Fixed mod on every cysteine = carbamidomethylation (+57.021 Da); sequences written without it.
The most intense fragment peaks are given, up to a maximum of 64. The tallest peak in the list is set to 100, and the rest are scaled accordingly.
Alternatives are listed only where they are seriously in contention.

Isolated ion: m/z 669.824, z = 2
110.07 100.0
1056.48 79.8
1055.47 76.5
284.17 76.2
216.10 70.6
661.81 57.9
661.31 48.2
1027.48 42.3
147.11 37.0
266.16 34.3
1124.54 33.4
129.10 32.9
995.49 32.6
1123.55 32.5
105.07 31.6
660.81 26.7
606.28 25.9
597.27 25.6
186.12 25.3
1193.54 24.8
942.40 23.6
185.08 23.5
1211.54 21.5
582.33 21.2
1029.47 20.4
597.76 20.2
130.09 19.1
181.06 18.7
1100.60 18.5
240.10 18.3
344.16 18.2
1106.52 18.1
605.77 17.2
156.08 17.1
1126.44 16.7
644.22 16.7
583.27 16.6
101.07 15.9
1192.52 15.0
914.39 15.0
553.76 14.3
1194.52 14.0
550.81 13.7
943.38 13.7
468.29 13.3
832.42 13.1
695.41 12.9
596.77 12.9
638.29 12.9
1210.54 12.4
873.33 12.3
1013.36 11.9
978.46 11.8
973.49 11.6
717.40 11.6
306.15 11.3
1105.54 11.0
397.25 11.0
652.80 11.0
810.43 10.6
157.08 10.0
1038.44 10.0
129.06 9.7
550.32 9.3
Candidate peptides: {"SQQYDLNALHK + a sodium ion in place of a proton (+21.982 Da) (site open)": "90%"}
Precursor neutral mass: 1337.633 Da
Labelled peaks:
110.07 100.0 [imm(H)]
1056.48 79.8 [b9 isotope]
1055.47 76.5 [b9]
284.17 76.2 [y2]
216.10 70.6 [b2]
661.81 57.9 [parent-NH3 2+ isotope]
661.31 48.2 [parent-NH3 2+]
1027.48 42.3 [a9]
147.11 37.0 [y1]
266.16 34.3 [y2-H2O]
1124.54 33.4 [y9 isotope]
129.10 32.9 [y1-H2O]
995.49 32.6 [y8]
1123.55 32.5 [y9]
105.07 31.6 [none]
660.81 26.7 [parent-H2O 2+]
606.28 25.9 [none]
597.27 25.6 [none]
186.12 25.3 [none]
1193.54 24.8 [none]
942.40 23.6 [b8]
185.08 23.5 [none]
1211.54 21.5 [none]
582.33 21.2 [y5]
1029.47 20.4 [none]
597.76 20.2 [none]
130.09 19.1 [y1-NH3]
181.06 18.7 [none]
1100.60 18.5 [none]
240.10 18.3 [none]
344.16 18.2 [b3]
1106.52 18.1 [y9-NH3]
605.77 17.2 [none]
156.08 17.1 [none]
1126.44 16.7 [none]
644.22 16.7 [b5]
583.27 16.6 [none]
101.07 15.9 [imm(Q)]
1192.52 15.0 [b10]
914.39 15.0 [a8]
553.76 14.3 [y9-NH3 2+]
1194.52 14.0 [none]
550.81 13.7 [none]
943.38 13.7 [none]
468.29 13.3 [y4]
832.42 13.1 [y7]
695.41 12.9 [y6]
596.77 12.9 [b10 2+]
638.29 12.9 [none]
1210.54 12.4 [none]
873.33 12.3 [none]
1013.36 11.9 [none]
978.46 11.8 [y8-NH3]
973.49 11.6 [none]
717.40 11.6 [none]
306.15 11.3 [none]
1105.54 11.0 [y9-H2O]
397.25 11.0 [y3]
652.80 11.0 [none]
810.43 10.6 [none]
157.08 10.0 [none]
1038.44 10.0 [b9-NH3]
129.06 9.7 [none]
550.32 9.3 [none]

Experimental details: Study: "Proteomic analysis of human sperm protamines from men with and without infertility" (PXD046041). Origin (species): Homo sapiens. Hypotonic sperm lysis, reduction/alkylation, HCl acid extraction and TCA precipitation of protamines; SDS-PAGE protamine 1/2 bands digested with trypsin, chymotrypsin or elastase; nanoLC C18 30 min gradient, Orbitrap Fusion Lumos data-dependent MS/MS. Conditions of this sample: material: sperm; extract: acid-extracted protamines, gel bands of protamine 1 and 2. Cleavage enzyme: trypsin. Measurements were performed with Orbitrap Fusion Lumos as the instrument.